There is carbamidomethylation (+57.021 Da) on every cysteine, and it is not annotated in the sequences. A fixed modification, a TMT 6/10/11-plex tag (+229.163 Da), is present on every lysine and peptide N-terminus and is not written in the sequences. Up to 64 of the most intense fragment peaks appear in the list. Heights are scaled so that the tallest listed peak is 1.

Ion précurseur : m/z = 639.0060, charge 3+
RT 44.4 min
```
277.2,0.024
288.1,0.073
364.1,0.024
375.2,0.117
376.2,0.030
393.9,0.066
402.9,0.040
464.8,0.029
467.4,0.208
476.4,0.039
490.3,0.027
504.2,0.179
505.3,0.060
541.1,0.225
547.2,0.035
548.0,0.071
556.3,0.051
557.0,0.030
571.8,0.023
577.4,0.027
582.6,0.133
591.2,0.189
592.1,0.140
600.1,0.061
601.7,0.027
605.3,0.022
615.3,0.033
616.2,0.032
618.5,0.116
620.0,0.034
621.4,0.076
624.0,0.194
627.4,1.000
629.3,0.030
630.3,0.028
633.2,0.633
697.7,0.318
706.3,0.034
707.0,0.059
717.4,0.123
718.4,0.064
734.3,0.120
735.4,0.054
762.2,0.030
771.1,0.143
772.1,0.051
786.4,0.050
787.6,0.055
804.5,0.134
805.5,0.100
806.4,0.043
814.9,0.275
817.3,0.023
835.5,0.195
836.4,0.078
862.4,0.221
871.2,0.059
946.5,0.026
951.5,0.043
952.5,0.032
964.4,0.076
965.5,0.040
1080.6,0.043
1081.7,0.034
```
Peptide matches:
  FIGGLSFETTEESLR (99%)
Formula: C83[13C]4H136N19[15N]O28
Cleavage: one end was not made by the enzyme
Fragment assignments:
633.2 y5
697.7 b11-H2O^2
814.9 b13^2
541.1 b8^2
862.4 b14-H2O^2 or b14-NH3^2
467.4 b7-H2O^2
835.5 y7
504.2 y4
771.1 b12^2
804.5 b6
582.6 b9-H2O^2
717.4 b5
734.3 y6
375.2 y3
836.4 y7 M+1
964.4 y8
288.1 y2
718.4 b5 M+1
505.3 y4 M+1
735.4 y6 M+1
556.3 y9^2
786.4 b6-H2O
951.5 b7
1080.6 b8
965.5 y8 M+1
1081.7 b8 M+1
615.3 y5-H2O
952.5 b7 M+1
376.2 y3 M+1
490.3 b2
817.3 y7-H2O

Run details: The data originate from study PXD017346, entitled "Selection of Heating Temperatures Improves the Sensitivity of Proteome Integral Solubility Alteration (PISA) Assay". Organism of origin: Homo sapiens. Recorded for this sample: material: cell line lysate. Proteolytic enzyme: trypsin. Instrument = Orbitrap Fusion; fragmentation = CID. The fragment scans are low resolution (about ±0.5 m/z).